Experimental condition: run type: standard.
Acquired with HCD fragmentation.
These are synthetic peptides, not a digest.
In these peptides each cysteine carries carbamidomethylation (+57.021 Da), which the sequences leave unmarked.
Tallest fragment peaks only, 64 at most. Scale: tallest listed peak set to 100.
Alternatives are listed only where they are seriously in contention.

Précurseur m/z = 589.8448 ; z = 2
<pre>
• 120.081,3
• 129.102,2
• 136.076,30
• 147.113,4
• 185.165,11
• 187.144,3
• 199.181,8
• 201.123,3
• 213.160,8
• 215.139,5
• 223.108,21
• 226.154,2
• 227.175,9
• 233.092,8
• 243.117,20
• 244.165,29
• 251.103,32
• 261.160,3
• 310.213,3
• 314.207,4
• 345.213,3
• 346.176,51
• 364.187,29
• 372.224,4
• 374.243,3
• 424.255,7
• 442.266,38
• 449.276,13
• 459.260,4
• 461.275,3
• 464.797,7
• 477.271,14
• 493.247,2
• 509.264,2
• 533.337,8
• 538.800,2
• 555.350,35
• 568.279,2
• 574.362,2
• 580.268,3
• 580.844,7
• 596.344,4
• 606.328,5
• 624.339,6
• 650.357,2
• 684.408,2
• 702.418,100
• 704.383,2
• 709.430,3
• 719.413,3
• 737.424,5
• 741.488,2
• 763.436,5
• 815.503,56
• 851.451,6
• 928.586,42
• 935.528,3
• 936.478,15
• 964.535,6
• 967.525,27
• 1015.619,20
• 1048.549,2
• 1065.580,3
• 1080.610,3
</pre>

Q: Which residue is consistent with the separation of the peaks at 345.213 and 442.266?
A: Observed 97.053, residue mass 97.053, matched to proline (P).

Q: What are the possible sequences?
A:
* YSLLFLPTPK - 99%

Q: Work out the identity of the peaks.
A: {"immonium F": 120.081, "y1-H2O": 129.102, "immonium Y": 136.076, "y1": 147.113, "internal LL-CO": 199.181, "internal SL": 201.123, "a2": 223.108, "y2-H2O": 226.154, "internal LL": 227.175, "b2-H2O": 233.092, "y2": 244.165, "b2": 251.103, "internal LF": 261.160, "internal SLL": 314.207, "y3": 345.213, "b3-H2O": 346.176, "b3": 364.187, "internal LLF": 374.243, "y4-H2O": 424.255, "y4": 442.266, "a4": 449.276, "b4-H2O": 459.260, "internal SLLF": 461.275, "y8^2+": 464.797, "b4": 477.271, "y5": 555.350, "precursor-H2O^2+": 580.844, "a5": 596.344, "b5-H2O": 606.328, "b5": 624.339, "y6-H2O": 684.408, "y6": 702.418, "a6": 709.430, "b6-H2O": 719.413, "b6": 737.424, "y7": 815.503, "y8": 928.586, "b8": 935.528, "y9": 1015.619}